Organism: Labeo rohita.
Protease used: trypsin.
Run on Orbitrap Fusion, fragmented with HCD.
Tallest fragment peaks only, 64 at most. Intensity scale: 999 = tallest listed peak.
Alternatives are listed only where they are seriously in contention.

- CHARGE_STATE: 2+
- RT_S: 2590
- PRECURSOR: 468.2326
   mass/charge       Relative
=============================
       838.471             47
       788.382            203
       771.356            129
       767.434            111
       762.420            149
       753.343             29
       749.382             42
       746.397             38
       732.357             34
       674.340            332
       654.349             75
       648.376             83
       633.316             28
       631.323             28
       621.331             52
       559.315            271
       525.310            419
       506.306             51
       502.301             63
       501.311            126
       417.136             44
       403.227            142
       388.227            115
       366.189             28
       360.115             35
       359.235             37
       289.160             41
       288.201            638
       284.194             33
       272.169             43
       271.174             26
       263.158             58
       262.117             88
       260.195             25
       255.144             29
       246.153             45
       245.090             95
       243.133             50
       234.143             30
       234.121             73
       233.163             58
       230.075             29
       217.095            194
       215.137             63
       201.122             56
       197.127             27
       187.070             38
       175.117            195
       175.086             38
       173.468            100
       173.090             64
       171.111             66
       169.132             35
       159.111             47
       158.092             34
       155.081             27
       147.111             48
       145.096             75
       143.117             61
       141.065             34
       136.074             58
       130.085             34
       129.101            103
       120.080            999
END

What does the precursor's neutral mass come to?
With 1.00728 as the proton mass, (m/z − 1.00728) × 2 = 934.451 Da.

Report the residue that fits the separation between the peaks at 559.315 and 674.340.
For a gap of 115.025, the match is aspartate (D), with residue mass 115.027.

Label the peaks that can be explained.
175.117 = y1, 288.201 = y2, 403.227 = y3, 559.315 = y5, 674.340 = y6, 788.382 = y7, 262.117 = b2, 158.092 = y1-NH3, 271.174 = y2-NH3, 771.356 = y7-NH3, 245.090 = b2-NH3, 360.115 = b3-NH3, 417.136 = b4-NH3, 234.121 = a2, 230.075 = int(ND), 120.080 = Imm-F

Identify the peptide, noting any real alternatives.
FNDGVDIR
Match probability: 99%